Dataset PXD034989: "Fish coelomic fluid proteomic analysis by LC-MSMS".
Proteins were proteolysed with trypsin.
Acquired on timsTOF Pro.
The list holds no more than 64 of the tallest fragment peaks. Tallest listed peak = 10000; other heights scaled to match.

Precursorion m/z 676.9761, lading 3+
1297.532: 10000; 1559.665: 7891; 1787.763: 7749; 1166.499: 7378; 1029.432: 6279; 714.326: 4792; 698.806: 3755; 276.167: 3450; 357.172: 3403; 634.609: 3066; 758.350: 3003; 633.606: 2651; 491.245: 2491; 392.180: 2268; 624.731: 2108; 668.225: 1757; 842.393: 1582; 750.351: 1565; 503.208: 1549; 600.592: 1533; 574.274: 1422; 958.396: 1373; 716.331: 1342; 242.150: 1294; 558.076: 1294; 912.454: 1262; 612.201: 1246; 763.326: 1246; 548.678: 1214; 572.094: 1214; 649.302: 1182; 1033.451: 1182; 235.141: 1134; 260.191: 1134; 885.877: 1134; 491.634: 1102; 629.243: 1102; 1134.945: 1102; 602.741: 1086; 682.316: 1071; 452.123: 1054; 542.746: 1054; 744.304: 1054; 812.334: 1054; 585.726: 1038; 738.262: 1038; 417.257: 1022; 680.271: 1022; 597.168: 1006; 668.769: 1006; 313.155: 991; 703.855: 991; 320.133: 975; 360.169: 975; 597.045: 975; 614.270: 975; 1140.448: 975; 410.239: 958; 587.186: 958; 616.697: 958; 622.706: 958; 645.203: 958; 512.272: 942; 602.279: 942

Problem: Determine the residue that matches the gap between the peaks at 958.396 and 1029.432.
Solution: Gap 71.036: alanine (A), residue mass 71.037.

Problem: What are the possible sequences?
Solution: LQDIYVMHAEDWHDTR
ID confidence: 0.99

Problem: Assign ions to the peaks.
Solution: {"b2": 242.15, "y2": 276.17, "b3": 357.17, "int. DIY": 392.18, "int. DIYV": 491.25, "b11-H2O++": 649.30, "y11++": 698.81, "y5": 714.33, "y6-NH3": 812.33, "y14-NH3++": 885.88, "y7": 958.40, "y8": 1029.43, "y9": 1166.50, "y10": 1297.53, "y12": 1559.67, "y14": 1787.76}

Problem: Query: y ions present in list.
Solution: y2, y5, y7, y8, y9, y10, y11, y12 and y14.

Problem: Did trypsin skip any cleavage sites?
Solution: There are none.